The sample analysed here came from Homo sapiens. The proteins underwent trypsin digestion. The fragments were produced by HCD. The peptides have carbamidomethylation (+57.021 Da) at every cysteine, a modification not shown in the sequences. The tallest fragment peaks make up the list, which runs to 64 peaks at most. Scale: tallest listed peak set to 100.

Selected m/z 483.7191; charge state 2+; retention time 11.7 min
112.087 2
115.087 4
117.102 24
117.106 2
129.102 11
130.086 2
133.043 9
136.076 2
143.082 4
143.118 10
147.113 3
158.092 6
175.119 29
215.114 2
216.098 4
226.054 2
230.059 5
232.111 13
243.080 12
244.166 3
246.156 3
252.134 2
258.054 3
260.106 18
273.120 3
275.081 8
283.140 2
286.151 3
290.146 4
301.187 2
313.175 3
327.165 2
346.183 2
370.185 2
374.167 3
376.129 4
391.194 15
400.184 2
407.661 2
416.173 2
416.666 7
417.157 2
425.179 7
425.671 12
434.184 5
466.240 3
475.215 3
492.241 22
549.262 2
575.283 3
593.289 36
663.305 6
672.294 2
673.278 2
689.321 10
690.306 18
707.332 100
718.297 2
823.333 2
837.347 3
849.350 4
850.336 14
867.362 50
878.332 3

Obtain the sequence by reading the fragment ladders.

A neutral mass of 965.424 Da follows from the precursor at m/z 483.7191 with charge 2+.

The y series goes from the C-terminus, and its starting value is water plus a proton (19.018):
y1 175.119: +156.101 = R
y2 290.146: +115.027 = D
y3 391.194: +101.048 = T
y4 492.241: +101.047 = T
y5 593.289: +101.048 = T
y6 707.332: +114.043 = N
y7 867.362: +160.030 = C(+57.02)
From the end of the y ladder to the whole peptide (MH+): 99.07 = V

Peptide match VCNTTTDR; calc. mass 965.424 Da.

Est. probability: 99%
Identified fragments:
707.332 → y6
867.362 → y7
593.289 → y5
175.119 → y1
492.241 → y4
260.106 → b2
690.306 → y6-NH3
391.194 → y3
850.336 → y7-NH3
232.111 → a2
425.671 → y7-NH3++
689.321 → y6-H2O
133.043 → immonium C(cam)
275.081 → int CN
425.179 → y7-H2O++
158.092 → y1-NH3
434.184 → y7++
290.146 → y2
376.129 → int CNT
849.350 → y7-H2O
216.098 → int NT
273.120 → y2-NH3
575.283 → y5-H2O
374.167 → y3-NH3
112.087 → immonium R-NH3